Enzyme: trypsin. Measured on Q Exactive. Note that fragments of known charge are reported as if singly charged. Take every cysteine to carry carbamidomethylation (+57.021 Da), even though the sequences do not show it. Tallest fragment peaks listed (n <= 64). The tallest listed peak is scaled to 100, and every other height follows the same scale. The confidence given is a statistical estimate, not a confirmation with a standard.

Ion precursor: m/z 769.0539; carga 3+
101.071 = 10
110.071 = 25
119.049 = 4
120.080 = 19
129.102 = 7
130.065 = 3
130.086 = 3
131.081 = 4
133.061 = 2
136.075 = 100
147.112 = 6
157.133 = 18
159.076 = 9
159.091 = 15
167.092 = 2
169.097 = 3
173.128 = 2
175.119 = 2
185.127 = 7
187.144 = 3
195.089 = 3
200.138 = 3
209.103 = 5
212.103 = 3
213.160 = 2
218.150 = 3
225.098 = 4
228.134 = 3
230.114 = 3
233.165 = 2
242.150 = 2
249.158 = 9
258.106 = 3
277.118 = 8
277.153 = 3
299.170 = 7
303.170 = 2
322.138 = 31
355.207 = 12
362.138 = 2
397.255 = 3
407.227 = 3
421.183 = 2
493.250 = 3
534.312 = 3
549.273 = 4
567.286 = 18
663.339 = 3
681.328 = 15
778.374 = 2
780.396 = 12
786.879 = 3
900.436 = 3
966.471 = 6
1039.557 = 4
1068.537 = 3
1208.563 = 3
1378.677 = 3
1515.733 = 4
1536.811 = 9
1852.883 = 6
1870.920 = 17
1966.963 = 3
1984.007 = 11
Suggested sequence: TGYIANLGHGINQWVNPDHAK
ID confidence: confident
Lower-ranked matches: none found
Modified residues: none
Monoisotopic mass: 2304.1400 Da
Matched intensity: 78%
Precursor neutral mass: 2304.140 Da
Labelled peaks:
101.071 = 10 [immonium Q]
110.071 = 25 [immonium H]
119.049 = 4 [none]
120.080 = 19 [none]
129.102 = 7 [y1-H2O]
130.065 = 3 [none]
130.086 = 3 [y1-NH3]
131.081 = 4 [a2]
133.061 = 2 [none]
136.075 = 100 [immonium Y]
147.112 = 6 [y1]
157.133 = 18 [internal-IA-CO]
159.076 = 9 [b2]
159.091 = 15 [immonium W]
167.092 = 2 [none]
169.097 = 3 [none]
173.128 = 2 [none]
175.119 = 2 [none]
185.127 = 7 [internal-IA]
187.144 = 3 [none]
195.089 = 3 [none]
200.138 = 3 [y2-H2O]
209.103 = 5 [internal-HA]
212.103 = 3 [internal-NP]
213.160 = 2 [none]
218.150 = 3 [y2]
225.098 = 4 [none]
228.134 = 3 [internal-NL]
230.114 = 3 [none]
233.165 = 2 [none]
242.150 = 2 [none]
249.158 = 9 [internal-YI-CO]
258.106 = 3 [none]
277.118 = 8 [none]
277.153 = 3 [internal-YI]
299.170 = 7 [internal-IAN]
303.170 = 2 [none]
322.138 = 31 [b3]
355.207 = 12 [y3]
362.138 = 2 [none]
397.255 = 3 [none]
407.227 = 3 [none]
421.183 = 2 [internal-PDHA]
493.250 = 3 [none]
534.312 = 3 [none]
549.273 = 4 [y5-H2O]
567.286 = 18 [y5]
663.339 = 3 [none]
681.328 = 15 [y6]
778.374 = 2 [y14-NH3^2+]
780.396 = 12 [y7]
786.879 = 3 [y14^2+]
900.436 = 3 [y16^2+]
966.471 = 6 [y8]
1039.557 = 4 [none]
1068.537 = 3 [none]
1208.563 = 3 [y10]
1378.677 = 3 [y12]
1515.733 = 4 [y13]
1536.811 = 9 [none]
1852.883 = 6 [none]
1870.920 = 17 [y17]
1966.963 = 3 [y18-NH3]
1984.007 = 11 [y18]